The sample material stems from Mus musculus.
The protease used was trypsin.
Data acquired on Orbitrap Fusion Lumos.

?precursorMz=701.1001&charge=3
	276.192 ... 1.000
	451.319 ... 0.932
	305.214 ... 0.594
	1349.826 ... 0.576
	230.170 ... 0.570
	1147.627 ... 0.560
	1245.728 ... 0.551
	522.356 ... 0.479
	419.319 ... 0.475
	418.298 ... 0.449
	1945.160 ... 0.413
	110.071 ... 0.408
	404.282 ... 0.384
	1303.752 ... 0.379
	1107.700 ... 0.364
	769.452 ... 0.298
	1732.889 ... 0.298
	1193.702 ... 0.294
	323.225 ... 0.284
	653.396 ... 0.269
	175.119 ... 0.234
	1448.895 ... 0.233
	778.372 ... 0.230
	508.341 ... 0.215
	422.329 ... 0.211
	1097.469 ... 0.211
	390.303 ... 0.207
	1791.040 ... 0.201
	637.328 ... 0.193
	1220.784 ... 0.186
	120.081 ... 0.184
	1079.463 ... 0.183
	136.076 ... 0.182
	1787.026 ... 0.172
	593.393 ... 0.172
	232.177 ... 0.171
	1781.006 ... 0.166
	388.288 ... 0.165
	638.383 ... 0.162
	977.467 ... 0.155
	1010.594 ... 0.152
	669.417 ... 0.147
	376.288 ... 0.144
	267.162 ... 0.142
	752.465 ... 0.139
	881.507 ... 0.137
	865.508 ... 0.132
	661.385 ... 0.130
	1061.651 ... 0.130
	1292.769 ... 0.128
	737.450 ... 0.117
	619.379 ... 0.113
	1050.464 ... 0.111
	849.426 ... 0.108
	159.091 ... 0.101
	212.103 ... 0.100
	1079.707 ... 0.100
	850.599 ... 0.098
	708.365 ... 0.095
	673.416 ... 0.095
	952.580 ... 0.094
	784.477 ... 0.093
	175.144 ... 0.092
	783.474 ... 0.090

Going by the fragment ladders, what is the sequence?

The neutral mass calculated from the precursor m/z 701.1001 and charge 3+ is 2100.278 Da.

The y-ion series, read from the C-terminus, with a start of 19.018 (water plus a proton):
y1 451.319: +432.301 = K(+304.21)
y2 522.356: +71.037 = A
y3 653.396: +131.040 = M
y4 752.465: +99.069 = V
y5 881.507: +129.042 = E
End of the y ladder to MH+: 1219.78 = a gap of unknown composition

With a proton (1.007) as the starting point, the b ladder from the N-terminus reads:
b1 418.298: +417.291 = L/I with the terminal +304.21
b2 850.599: +432.301 = K(+304.21)
b4 1107.700: +257.101 = a gap consistent with A + W, or C(+57.02) + P, or E + Q
b5 1220.784: +113.084 = L/I
b6 1349.826: +129.042 = E
b7 1448.895: +99.069 = V
Delta mass, final b ion to full peptide (MH+ minus water): 634.38 = a gap of unknown composition

What the steps support is (tmtpro)-LK(tmtpro)[257.101]LEVMAK(tmtpro); they leave the rest open. Mass does not tell L from I, so L stands for either.

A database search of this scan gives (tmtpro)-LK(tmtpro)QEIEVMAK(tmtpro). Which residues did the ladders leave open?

- QE: calculated 257.101, observed 257.101
Calculated mass 2100.280 Da; observed 2100.278 Da.

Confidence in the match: firm
Assignments: 451.319 is y1, 305.214 is whole tag, 1349.826 is b6, 522.356 is y2, 418.298 is b1, 1107.700 is b4, 653.396 is y3, 1448.895 is b7, 390.303 is a1, 1220.784 is b5, 752.465 is y4, 881.507 is y5, 1079.707 is a4, 850.599 is b2